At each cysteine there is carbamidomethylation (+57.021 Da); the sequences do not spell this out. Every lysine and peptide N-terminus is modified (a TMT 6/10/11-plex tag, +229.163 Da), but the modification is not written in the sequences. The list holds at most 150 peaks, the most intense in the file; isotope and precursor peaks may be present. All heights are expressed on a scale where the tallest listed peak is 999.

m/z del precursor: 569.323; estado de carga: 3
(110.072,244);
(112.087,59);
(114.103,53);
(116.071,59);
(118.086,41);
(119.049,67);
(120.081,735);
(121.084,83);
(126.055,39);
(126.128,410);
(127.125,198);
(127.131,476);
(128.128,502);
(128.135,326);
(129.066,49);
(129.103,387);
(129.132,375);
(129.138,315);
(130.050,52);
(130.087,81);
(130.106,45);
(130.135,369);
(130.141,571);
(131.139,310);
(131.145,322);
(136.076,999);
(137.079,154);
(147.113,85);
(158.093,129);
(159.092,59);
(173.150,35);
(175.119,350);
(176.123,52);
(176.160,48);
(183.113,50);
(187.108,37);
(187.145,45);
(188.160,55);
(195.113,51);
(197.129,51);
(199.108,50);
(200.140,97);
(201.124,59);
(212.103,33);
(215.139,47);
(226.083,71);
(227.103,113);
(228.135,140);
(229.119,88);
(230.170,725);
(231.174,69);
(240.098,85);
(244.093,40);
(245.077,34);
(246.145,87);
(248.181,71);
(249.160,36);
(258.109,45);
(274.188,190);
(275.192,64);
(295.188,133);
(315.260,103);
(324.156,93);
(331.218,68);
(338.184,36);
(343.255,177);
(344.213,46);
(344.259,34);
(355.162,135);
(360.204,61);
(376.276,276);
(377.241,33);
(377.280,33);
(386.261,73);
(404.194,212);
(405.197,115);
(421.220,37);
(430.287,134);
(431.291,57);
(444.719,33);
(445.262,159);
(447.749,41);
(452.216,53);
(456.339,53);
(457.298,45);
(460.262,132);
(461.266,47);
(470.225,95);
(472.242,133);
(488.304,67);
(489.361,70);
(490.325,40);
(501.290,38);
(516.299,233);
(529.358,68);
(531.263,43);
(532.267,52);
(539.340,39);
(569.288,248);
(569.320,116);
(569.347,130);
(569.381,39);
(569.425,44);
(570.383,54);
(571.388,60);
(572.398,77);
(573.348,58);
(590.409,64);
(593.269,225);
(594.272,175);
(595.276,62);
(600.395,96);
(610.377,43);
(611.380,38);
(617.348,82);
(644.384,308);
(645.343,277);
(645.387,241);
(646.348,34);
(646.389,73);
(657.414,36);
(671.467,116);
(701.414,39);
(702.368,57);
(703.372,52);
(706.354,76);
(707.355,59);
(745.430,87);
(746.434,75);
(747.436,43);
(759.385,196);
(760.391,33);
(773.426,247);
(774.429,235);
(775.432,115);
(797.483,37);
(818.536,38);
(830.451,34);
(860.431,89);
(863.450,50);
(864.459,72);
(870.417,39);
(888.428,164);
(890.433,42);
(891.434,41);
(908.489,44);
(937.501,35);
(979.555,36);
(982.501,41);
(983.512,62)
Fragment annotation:
- 120.081: Imm-F
- 230.170: cleaved tag
- 130.141: tag reporter
- 128.128: tag reporter
- 127.131: tag reporter
- 126.128: tag reporter
- 129.132: tag reporter
- 130.135: tag reporter
- 128.135: tag reporter
- 131.145: tag reporter
- 129.138: tag reporter
- 131.139: tag reporter
- 645.343: b4
- 376.276: y1
- 516.299: b3
- 127.125: tag reporter
- 759.385: b5
- 888.428: b6
- 445.262: b2
- 671.467: y4
- 569.320: precursor+++
- 860.431: a6
- 121.084: Imm-F isotope
- 617.348: a4
- 572.398: y3
- 489.361: y2
- 231.174: cleaved tag isotope
- 331.218: b1
- 488.304: a3
- 870.417: b6-H2O
- 818.536: y5
- 646.348: b4 isotope
- 760.391: b5 isotope
- 377.280: y1 isotope
Peptide: TNAENEFVT[-18.0106]IK, 75%

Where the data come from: The sample material stems from Drosophila melanogaster. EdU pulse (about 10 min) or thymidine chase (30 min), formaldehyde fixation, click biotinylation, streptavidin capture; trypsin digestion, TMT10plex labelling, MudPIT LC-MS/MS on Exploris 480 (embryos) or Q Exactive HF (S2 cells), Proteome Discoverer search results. Conditions of this sample: extract: iPOND streptavidin pull-down of EdU-labelled nascent chromatin; multiplexed conditions: EdU pulse and thymidine chase replicates. The peptides result from digestion with trypsin. Which fragmentation method? HCD.